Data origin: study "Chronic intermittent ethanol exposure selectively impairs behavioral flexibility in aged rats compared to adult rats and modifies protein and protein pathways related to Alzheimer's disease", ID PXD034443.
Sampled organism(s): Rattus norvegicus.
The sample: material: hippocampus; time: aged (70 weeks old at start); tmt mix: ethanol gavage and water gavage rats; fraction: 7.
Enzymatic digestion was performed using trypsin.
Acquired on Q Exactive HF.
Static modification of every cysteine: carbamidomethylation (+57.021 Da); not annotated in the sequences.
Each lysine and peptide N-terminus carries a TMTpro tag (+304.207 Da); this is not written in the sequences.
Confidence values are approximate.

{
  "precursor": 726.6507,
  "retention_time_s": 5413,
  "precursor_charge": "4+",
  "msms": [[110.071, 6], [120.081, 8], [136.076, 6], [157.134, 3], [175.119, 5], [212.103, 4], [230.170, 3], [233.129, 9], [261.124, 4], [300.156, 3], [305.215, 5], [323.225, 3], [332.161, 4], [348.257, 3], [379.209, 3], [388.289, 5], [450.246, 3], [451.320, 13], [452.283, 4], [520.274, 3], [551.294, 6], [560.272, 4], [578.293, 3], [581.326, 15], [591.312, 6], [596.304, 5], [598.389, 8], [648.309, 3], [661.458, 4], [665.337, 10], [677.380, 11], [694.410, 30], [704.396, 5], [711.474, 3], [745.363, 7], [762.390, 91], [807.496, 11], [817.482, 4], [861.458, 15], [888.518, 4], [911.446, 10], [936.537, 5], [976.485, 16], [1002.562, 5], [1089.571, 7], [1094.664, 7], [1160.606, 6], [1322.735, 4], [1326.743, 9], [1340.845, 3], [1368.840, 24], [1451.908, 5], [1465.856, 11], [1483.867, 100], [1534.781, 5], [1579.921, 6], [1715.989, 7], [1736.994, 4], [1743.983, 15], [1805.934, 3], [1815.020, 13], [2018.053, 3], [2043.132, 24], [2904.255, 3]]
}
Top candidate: FELLEKDPYALDVPNTAFGR
Confidence: 99%
Next best: none
Formula: C122[13C]14H209N27[15N]4O38
Mass error: +0.4 ppm
From protein: Melanoma inhibitory activity protein 2 (Mia2, A0A8I5ZSK4)
Protein positions: 1099-1118
Measured neutral mass: 2902.574 Da
Residues the ladder does not order: P8-Y9, F18-G19
Peaks accounted for:
- F immonium, 120.08
- Y immonium, 136.08
- y1, 175.12
- internal PN, 212.10
- internal PY-CO, 233.13
- internal PY, 261.12
- internal ALD, 300.16
- whole tag, 305.22
- internal PYA, 332.16
- y3, 379.21
- y4, 450.25
- b1, 452.28
- y5, 551.29
- internal PYALD, 560.27
- b2, 581.33
- y6-NH3, 648.31
- y6, 665.34
- internal EKD, 677.38
- b3, 694.41
- y7-NH3, 745.36
- y7, 762.39
- b4, 807.50
- y8, 861.46
- b5, 936.54
- y9, 976.49
- y10, 1089.57
- y11, 1160.61
- a6, 1340.85
- b6, 1368.84
- b7-H2O, 1465.86
- b7, 1483.87
- a9, 1715.99
- b9, 1743.98
- b10, 1815.02
- b12, 2043.13